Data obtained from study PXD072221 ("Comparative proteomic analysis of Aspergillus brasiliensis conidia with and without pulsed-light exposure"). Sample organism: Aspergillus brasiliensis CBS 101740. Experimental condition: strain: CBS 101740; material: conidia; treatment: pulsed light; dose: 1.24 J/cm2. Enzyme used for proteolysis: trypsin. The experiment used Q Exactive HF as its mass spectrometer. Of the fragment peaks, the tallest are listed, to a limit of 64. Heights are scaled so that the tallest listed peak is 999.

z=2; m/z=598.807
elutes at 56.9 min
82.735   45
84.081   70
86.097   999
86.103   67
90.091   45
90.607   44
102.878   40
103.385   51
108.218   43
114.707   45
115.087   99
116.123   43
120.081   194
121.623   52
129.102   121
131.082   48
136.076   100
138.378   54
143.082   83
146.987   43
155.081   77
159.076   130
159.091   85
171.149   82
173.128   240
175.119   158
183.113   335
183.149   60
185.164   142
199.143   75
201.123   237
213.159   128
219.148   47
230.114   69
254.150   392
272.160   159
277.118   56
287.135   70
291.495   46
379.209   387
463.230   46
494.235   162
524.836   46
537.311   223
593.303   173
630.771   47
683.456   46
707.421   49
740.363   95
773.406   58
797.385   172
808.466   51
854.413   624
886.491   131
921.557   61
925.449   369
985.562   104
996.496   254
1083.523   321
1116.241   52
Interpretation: ISAAGGFVDFGR (99%)
Calculated mass: 1195.5986 Da
Share of listed intensity explained: 70%
Protein match: Protein phosphatase 2C homolog 2 (ASPBRDRAFT_29204, A0A1L9UQQ7)
Residues: 157-168
Precursor neutral mass: 1195.599 Da
Interpreted peaks:
82.735   45 (n/a)
84.081   70 (n/a)
86.097   999 (immonium L/I)
86.103   67 (n/a)
90.091   45 (n/a)
90.607   44 (n/a)
102.878   40 (n/a)
103.385   51 (n/a)
108.218   43 (n/a)
114.707   45 (n/a)
115.087   99 (int. AA-CO)
116.123   43 (n/a)
120.081   194 (immonium F)
121.623   52 (n/a)
129.102   121 (n/a)
131.082   48 (int. SA-CO)
136.076   100 (n/a)
138.378   54 (n/a)
143.082   83 (int. AA)
146.987   43 (n/a)
155.081   77 (n/a)
159.076   130 (int. SA)
159.091   85 (n/a)
171.149   82 (n/a)
173.128   240 (a2)
175.119   158 (y1)
183.113   335 (b2-H2O)
183.149   60 (n/a)
185.164   142 (n/a)
199.143   75 (n/a)
201.123   237 (b2)
213.159   128 (n/a)
219.148   47 (n/a)
230.114   69 (int. SAA)
254.150   392 (b3-H2O)
272.160   159 (b3)
277.118   56 (n/a)
287.135   70 (int. SAAG)
291.495   46 (n/a)
379.209   387 (y3)
463.230   46 (y9++)
494.235   162 (y4)
524.836   46 (n/a)
537.311   223 (n/a)
593.303   173 (y5)
630.771   47 (n/a)
683.456   46 (n/a)
707.421   49 (n/a)
740.363   95 (y6)
773.406   58 (n/a)
797.385   172 (y7)
808.466   51 (n/a)
854.413   624 (y8)
886.491   131 (n/a)
921.557   61 (n/a)
925.449   369 (y9)
985.562   104 (n/a)
996.496   254 (y10)
1083.523   321 (y11)
1116.241   52 (n/a)